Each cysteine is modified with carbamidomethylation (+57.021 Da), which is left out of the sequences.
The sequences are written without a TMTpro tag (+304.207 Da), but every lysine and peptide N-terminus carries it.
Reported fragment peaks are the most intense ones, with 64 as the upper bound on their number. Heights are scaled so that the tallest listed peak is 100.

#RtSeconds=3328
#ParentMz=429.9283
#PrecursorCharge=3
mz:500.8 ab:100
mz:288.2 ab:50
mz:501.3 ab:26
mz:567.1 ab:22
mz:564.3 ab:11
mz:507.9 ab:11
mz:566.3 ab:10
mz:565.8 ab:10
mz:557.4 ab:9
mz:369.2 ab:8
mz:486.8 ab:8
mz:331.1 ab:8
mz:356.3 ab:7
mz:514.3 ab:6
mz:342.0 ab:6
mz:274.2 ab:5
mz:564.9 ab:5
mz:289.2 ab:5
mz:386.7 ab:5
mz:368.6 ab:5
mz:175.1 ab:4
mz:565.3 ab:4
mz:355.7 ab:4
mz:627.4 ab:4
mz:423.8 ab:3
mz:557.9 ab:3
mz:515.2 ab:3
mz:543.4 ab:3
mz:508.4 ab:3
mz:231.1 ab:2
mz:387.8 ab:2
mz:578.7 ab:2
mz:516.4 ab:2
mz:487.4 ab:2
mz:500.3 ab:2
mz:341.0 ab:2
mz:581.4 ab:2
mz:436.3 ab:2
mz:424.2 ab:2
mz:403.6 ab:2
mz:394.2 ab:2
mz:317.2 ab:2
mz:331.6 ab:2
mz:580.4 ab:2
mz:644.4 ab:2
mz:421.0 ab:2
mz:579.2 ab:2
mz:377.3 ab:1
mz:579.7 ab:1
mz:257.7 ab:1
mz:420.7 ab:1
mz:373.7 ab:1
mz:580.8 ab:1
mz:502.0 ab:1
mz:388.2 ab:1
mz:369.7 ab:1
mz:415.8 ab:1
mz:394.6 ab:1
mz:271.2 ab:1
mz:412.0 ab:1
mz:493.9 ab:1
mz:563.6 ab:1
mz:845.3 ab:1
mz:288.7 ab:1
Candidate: RAELPELR
Assignment confidence: 99%
PTMs: only the fixed ones
Formula: C50[13C]7H99N15[15N]2O16
Explained intensity: 44%
Bonds covered: 4 of 7
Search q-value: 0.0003
Order not shown by the fragments: A2-E3, L4-E6
Labelled peaks: 500.8 = b6++ | 288.2 = y2 | 557.4 = b7++ | 331.1 = b3++ | 175.1 = y1 | 627.4 = y5 | 231.1 = b1++

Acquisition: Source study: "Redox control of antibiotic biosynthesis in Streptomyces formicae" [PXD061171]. Source organism: Streptomyces formicae. Experimental condition: material: whole-cell biomass; medium: SFM agar; time: 5 days growth. The digest was prepared with trypsin. Tandem mass spectra were obtained on Orbitrap Eclipse by means of CID fragmentation. Fragments were measured at unit resolution, so match them within 0.5 m/z.